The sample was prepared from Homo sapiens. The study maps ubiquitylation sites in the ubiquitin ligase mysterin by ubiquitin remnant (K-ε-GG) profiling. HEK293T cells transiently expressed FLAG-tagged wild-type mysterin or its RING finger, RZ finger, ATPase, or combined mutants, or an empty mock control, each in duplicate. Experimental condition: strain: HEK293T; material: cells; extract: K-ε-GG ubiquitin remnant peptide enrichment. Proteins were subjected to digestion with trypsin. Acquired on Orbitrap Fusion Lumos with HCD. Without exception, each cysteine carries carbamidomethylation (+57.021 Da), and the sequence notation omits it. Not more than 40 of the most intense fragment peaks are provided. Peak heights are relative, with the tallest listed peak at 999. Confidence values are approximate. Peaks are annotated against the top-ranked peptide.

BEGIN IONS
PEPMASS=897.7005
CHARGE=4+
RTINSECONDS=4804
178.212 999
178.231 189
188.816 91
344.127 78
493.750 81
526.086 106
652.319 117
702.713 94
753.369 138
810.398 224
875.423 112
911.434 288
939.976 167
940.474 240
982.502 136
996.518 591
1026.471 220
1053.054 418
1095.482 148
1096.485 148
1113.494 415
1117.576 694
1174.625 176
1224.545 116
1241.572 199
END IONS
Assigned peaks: y4 = 652.319, y5 = 753.369, y6 = 810.398, y7 = 911.434, b15(2+) = 939.976, b15(2+) isotope = 940.474, b16(2+) = 996.518, y8 = 1026.471, b17(2+) = 1053.054, y9-H2O = 1095.482, y9-NH3 = 1096.485, y9 = 1113.494, b18(2+) = 1117.576, y10-NH3 = 1224.545, y10 = 1241.572
Putative peptide: VFSVTHIK(+114.04)TIHQEDELIEIQSDTGTWYQR [0.90]
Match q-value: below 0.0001
Source protein: Synaptic vesicle glycoprotein 2A (SV2A, Q7L0J3)
Location: 391-419
Taxon: Homo sapiens